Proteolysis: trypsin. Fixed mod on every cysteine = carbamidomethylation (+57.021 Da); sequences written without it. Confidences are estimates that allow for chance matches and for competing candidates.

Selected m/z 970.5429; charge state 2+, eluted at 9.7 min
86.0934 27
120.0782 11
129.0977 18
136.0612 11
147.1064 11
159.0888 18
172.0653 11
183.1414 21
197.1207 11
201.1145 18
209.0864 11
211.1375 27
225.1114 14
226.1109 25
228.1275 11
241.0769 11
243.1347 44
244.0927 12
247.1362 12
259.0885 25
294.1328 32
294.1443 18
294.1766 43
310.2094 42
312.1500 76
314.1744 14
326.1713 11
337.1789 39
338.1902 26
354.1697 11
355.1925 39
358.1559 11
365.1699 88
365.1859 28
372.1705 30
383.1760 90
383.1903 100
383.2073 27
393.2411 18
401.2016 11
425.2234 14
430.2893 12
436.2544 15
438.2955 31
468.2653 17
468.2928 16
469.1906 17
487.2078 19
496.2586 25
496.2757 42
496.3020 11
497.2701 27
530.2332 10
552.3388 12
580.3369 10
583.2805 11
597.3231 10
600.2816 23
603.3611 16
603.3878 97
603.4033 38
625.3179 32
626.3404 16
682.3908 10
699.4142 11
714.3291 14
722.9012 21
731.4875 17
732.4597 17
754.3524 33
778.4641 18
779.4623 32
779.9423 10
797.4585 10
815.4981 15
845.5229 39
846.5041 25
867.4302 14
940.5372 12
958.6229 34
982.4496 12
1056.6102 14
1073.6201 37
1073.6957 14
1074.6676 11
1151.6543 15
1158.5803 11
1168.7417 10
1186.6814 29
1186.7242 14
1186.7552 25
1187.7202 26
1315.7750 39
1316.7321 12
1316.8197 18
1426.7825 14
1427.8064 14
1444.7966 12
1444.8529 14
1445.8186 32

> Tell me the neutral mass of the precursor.
Evaluating 2 × (m/z − 1.00728) gives 1939.071 Da.

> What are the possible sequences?
  (pyro)-QLSALEELDINKPLVFK | 99%

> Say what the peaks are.
120.0782,immonium F
294.1443,b3-H2O
294.1766,y2
310.2094,int PLV
312.1500,b3
365.1859,b4-H2O
383.1903,b4
401.2016,int SALE
496.2757,b5
597.3231,a6
603.3878,y5
625.3179,b6
722.9012,y12(2+)
731.4875,y6
754.3524,b7
779.4623,y13(2+)
845.5229,y7
867.4302,b8
958.6229,y8
1056.6102,y9-NH3
1073.6201,y9
1186.7242,y10
1315.7750,y11
1426.7825,y12-H2O
1427.8064,y12-NH3
1444.7966,y12